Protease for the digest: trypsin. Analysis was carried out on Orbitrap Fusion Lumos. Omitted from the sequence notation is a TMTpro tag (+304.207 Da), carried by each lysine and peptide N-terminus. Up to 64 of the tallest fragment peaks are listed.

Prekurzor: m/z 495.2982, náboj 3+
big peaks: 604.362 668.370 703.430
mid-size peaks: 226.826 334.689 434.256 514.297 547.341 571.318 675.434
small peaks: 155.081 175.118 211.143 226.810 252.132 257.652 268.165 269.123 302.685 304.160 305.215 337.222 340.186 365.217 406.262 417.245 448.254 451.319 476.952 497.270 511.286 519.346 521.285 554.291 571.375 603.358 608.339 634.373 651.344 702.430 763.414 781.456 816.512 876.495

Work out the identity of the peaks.
175.118 -> y1 +R, 304.160 -> y2 +E, 417.245 -> y3 +L, 514.297 -> y4 +P, 257.652 -> y4(2+), 571.318 -> y5 +G, 668.370 -> y6 +P, 334.689 -> y6(2+), 781.456 -> y7 +I, 434.256 -> b1 +E, 547.341 -> b2 +I, 604.362 -> b3 +G, 703.430 -> b4 +V, 816.512 -> b5 +I, 497.270 -> y4-17, 554.291 -> y5-17, 651.344 -> y6-17, 406.262 -> a1, 519.346 -> a2, 675.434 -> a4, 155.081 -> int(PG), 211.143 -> int(IP), 252.132 -> int(PGP), 268.165 -> int(IPG), 340.186 -> int(PLE), 365.217 -> int(IPGP), 305.215 -> whole tag

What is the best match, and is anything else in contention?
1) EIGVIPGPLER 99%

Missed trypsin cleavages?
None were missed.